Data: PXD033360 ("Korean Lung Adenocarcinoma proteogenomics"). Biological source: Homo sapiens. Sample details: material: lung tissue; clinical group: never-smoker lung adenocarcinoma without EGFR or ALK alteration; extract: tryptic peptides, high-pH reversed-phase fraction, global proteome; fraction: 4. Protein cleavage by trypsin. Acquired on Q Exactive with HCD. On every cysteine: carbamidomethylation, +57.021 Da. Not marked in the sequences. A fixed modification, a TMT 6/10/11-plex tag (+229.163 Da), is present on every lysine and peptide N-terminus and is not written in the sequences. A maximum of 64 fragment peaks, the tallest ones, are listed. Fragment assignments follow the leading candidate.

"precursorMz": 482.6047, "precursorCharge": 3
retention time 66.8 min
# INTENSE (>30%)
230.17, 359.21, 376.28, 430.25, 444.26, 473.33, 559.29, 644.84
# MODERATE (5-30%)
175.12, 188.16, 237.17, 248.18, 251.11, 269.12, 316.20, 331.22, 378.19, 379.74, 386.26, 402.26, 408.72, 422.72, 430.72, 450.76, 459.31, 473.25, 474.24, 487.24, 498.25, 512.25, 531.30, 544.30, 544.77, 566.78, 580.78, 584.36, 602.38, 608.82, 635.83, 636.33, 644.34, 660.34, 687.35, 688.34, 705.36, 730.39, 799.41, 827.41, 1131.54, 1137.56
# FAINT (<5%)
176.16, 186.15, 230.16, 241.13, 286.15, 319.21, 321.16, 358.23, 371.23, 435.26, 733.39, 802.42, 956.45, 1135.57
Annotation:
376.28  y1
473.33  y2
237.17  y2++
602.38  y3
379.74  y4++
444.26  y5++
544.30  y7++
359.21  b1
430.25  b2
559.29  b3
688.34  b4
422.72  b5++
487.24  b6++
584.36  y3-H2O
371.23  y4-NH3++
435.26  y5-H2O++
827.41  b5-NH3
956.45  b6-NH3
331.22  a1
402.26  a2
531.30  a3
660.34  a4
286.15  internal ER
230.17  whole tag
Sequences that fit:
#1 EAEEREPK	very high, 99%
PTMs: only the fixed ones
Elemental formula: C56[13C]8H106N14[15N]2O21
Mass error: -0.3 ppm
Backbone bonds with an ion: 7 of 7
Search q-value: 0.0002
Protein: Golgi apparatus protein 1 (GLG1, Q92896)
Neutral mass: 1444.792 Da